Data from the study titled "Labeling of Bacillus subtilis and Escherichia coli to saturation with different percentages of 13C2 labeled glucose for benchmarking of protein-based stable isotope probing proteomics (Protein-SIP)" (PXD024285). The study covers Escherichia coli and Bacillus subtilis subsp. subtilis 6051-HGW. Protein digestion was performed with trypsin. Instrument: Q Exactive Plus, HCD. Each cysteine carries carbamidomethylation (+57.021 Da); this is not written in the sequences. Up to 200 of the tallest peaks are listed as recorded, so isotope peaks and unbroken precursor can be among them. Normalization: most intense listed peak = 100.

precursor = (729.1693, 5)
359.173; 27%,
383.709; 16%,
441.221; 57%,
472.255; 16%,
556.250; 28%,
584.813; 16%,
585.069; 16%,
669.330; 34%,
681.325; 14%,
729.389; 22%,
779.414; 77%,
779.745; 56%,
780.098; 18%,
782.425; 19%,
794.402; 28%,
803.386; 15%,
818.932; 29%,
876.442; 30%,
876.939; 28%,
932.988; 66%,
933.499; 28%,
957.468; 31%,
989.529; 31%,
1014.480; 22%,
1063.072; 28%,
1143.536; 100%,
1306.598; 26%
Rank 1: DITVHDLYGEYPNFIIDVEKEQQLLLDHER (confident, 99%)
Chemical formula: C164H249N41O53
Backbone bonds with an ion: 15 of 29
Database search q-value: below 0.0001
Ions assigned: 441.22 y3, 556.25 y4, 669.33 y5, 782.43 y6, 818.93 y13²⁺, 876.44 y14²⁺, 932.99 y15²⁺, 989.53 y16²⁺, 1063.07 y17²⁺, 779.41 y19³⁺, 681.33 b6, 794.40 b7, 957.47 b8, 1014.48 b9, 1143.54 b10, 1306.60 b11, 359.17 int. PNF, 472.26 int. PNFI, 779.75 y19³⁺ M+1, 876.94 y14²⁺ M+1